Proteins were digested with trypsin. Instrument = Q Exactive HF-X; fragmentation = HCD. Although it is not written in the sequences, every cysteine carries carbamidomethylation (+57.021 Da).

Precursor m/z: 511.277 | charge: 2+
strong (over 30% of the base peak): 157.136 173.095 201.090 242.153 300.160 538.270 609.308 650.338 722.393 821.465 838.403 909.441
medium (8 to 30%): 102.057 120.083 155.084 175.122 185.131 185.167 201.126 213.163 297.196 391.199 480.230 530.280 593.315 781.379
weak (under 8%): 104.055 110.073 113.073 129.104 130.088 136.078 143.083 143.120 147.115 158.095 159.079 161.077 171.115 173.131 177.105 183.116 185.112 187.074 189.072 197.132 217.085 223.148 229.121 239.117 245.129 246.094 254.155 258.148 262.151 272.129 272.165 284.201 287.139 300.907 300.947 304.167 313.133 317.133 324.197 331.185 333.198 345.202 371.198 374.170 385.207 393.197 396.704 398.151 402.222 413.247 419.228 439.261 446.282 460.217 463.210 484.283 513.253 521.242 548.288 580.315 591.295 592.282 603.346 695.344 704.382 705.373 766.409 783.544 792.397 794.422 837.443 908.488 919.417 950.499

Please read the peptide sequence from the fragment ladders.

From precursor m/z 511.277 and charge 2+, the neutral mass comes to 1020.539 Da.

Here is the y series, read from the C-terminus and starting from water plus a proton (19.018):
y1 175.122: +156.104 = R
y2 304.167: +129.045 = E
y3 391.199: +87.032 = S
y4 538.270: +147.071 = F
y5 609.308: +71.038 = A
y6 722.393: +113.085 = L/I
y7 821.465: +99.072 = V
y8 950.499: +129.034 = E
Between the last y ion and the whole peptide (MH+): 71.05 = A

Here is the b series, read from the N-terminus and starting from a proton (1.007):
b2 201.090: +200.083 = a gap that could be A + E
b3 300.160: +99.070 = V
b4 413.247: +113.087 = L/I
b5 484.283: +71.036 = A

The matching peptide is AEVLAFSER; 1020.524 Da is its calculated mass. Telling L from I takes more than these masses.

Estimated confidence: confident
Peak assignments:
- 201.090: b2
- 609.308: y5
- 722.393: y6
- 173.095: a2
- 821.465: y7
- 538.270: y4
- 300.160: b3
- 175.122: y1
- 185.167: int VL-CO
- 120.083: immonium F
- 391.199: y3
- 102.057: immonium E
- 213.163: int VL
- 201.126: int EV-CO
- 704.382: y6-H2O
- 272.165: a3
- 374.170: y3-NH3
- 229.121: int EV
- 705.373: y6-NH3
- 304.167: y2
- 413.247: b4
- 521.242: y4-NH3
- 284.201: int VLA
- 158.095: y1-NH3
- 592.282: y5-NH3
- 950.499: y8
- 591.295: y5-H2O
- 287.139: y2-NH3
- 484.283: b5
- 217.085: int SE
Likely also present: LAGMGISMSR [z=2] - b2 185.131, b3 242.153, y3 393.197, y4 480.230, y5 593.315, y6 650.338, y7 781.379, y8 838.403, y9 909.441